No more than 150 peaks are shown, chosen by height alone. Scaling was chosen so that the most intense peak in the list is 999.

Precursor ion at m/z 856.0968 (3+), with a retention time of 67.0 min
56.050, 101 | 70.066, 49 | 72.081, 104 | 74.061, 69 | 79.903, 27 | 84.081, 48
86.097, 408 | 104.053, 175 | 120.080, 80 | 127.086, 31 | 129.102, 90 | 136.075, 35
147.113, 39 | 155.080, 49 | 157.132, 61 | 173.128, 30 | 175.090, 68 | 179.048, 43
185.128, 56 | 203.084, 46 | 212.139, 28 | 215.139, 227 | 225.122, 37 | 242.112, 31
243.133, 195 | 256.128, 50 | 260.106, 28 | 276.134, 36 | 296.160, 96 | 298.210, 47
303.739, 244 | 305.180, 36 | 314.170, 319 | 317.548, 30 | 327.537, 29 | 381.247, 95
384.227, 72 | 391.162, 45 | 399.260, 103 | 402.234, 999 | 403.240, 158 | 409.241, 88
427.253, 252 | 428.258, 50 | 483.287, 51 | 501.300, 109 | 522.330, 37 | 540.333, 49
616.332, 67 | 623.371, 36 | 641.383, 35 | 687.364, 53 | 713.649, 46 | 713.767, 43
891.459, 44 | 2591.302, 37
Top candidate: EIAILTATSGDTGTAAMAGFADVPGTK
ID confidence: fairly confident, 90%
Elemental formula: C110H180N28O40S
Explained intensity: 85%
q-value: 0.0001
Order not fixed by the main ion series: E1-I2, A7-A18, G19-F20, G25-T26
Marked peaks: 70.07 is immonium P; 72.08 is immonium V; 74.06 is y1++; 84.08 is immonium K-NH3; 86.10 is immonium L/I; 104.05 is immonium M; 120.08 is immonium F; 127.09 is internal PG-CO; 129.10 is y1-H2O+; 147.11 is y1+; 155.08 is internal PG; 157.13 is internal IA-CO; 175.09 is internal AM-CO; 185.13 is internal IA; 203.08 is internal AM; 215.14 is a2+; 225.12 is b2-H2O+; 243.13 is b2+; 256.13 is internal PGT; 260.11 is internal MAG; 276.13 is internal AGF; 296.16 is b3-H2O+; 298.21 is internal IAI; 305.18 is y3+; 314.17 is b3+; 384.23 is y4-H2O+; 391.16 is internal GFAD; 399.26 is a4+; 402.23 is y4+; 403.24 is y4+ isotope; 409.24 is b4-H2O+; 427.25 is b4+; 428.26 is b4+ isotope; 483.29 is y5-H2O+; 501.30 is y5+; 522.33 is b5-H2O+; 540.33 is b5+; 616.33 is y6+; 623.37 is b6-H2O+; 641.38 is b6+; 687.36 is y7+; 891.46 is y9+

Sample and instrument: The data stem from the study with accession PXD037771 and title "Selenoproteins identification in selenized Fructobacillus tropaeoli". Taxonomy: Fructobacillus tropaeoli. Conditions of this sample: strain: CRL 2034; material: cell-free extract; medium: MRSf; time: 24 h growth; extract: size-exclusion chromatography selenium peak fraction, trypsin digest. The protease used was trypsin. MS/MS on Q Exactive HF, fragmentation by HCD.